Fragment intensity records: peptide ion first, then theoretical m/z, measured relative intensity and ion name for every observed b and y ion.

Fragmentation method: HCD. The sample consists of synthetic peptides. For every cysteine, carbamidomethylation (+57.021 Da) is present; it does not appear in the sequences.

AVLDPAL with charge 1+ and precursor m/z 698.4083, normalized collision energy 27
171.11	8	b(2)
203.14	1	y(2)
284.20	2	b(3)
300.19	100	y(3)
399.22	18	b(4)
415.22	25	y(4)
496.28	5	b(5)
528.30	11	y(5)
567.31	17	b(6)

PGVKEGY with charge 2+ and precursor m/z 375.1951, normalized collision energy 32
155.08	61	b(2)
182.08	69	y(1)
239.10	26	y(2)
254.15	22	b(3)
284.66	4	b(6)²⁺
368.15	6	y(3)
382.24	8	b(4)
496.24	100	y(4)
511.29	5	b(5)
568.31	9	b(6)
595.31	19	y(5)
652.33	90	y(6)

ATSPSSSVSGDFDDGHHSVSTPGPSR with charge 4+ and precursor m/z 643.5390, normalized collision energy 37
173.09	20	b(2)
175.12	13	y(1)
257.14	30	y(5)²⁺
342.18	10	y(10)³⁺
357.18	2	b(4)
359.20	12	y(3)
416.23	25	y(4)
512.76	10	y(10)²⁺
513.28	100	y(5)
581.29	5	y(11)²⁺
609.80	11	y(12)²⁺
614.33	10	y(6)
618.27	3	b(7)
667.32	13	y(13)²⁺
701.36	34	y(7)
724.83	12	y(14)²⁺
798.36	14	y(15)²⁺
800.43	17	y(8)
855.88	7	y(16)²⁺
884.39	17	y(17)²⁺
887.46	42	y(9)
927.90	31	y(18)²⁺
977.44	6	y(19)²⁺
1020.95	4	y(20)²⁺
1024.52	31	y(10)
1064.47	3	y(21)²⁺
1107.99	4	y(22)²⁺
1161.58	2	y(11)
1218.60	3	y(12)
1333.62	2	y(13)

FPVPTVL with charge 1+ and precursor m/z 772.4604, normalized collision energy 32
231.17	21	y(2)
245.13	40	b(2)
332.22	6	y(3)
344.20	17	b(3)
429.27	100	y(4)
441.25	3	b(4)
528.34	3	y(5)
542.30	6	b(5)
625.39	4	y(6)
641.37	9	b(6)